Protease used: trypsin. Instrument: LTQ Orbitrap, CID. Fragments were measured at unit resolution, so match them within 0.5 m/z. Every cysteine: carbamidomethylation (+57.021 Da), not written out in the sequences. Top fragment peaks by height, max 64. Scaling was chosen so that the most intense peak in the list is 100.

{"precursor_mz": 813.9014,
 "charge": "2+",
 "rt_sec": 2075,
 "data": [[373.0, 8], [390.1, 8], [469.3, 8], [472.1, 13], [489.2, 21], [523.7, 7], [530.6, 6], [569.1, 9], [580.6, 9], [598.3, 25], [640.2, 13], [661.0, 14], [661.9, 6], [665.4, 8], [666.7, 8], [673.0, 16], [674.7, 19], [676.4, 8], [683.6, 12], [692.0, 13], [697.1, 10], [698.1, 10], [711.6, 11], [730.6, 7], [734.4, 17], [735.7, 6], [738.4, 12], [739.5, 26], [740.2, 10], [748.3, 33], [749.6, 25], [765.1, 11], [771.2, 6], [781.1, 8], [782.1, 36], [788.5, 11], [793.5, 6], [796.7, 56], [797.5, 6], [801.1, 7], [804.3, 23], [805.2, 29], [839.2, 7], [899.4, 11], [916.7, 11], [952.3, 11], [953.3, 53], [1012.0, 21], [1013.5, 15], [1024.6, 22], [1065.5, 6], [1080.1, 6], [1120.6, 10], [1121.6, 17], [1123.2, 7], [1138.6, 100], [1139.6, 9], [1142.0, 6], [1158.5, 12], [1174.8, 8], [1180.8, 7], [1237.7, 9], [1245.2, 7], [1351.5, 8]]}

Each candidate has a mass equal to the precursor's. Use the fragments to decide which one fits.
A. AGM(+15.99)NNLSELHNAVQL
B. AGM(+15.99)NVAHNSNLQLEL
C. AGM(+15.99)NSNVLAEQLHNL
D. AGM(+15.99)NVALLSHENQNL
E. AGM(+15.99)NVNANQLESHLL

It's E: AGM(+15.99)NVNANQLESHLL. Matched b and y ions: 7 for A, 11 for B, 7 for C, 10 for D and 20 for E.

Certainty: very high
Marked peaks: 469.3 -> y4; 598.3 -> y5 +E; 953.3 -> y8 +NQL; 1024.6 -> y9 +A; 1138.6 -> y10 +N; 1237.7 -> y11 +V; 1351.5 -> y12 +N; 676.4 -> y12(2+); 390.1 -> b4; 489.2 -> b5 +V; 788.5 -> b8 +NAN; 1158.5 -> b11 +QLE; 692.0 -> b13(2+) +SH; 748.3 -> b14(2+) +L; 1120.6 -> y10-H2O; 373.0 -> b4-NH3; 472.1 -> b5-NH3; 771.2 -> b8-NH3; 899.4 -> b9-NH3; 1139.6 -> y10 isotope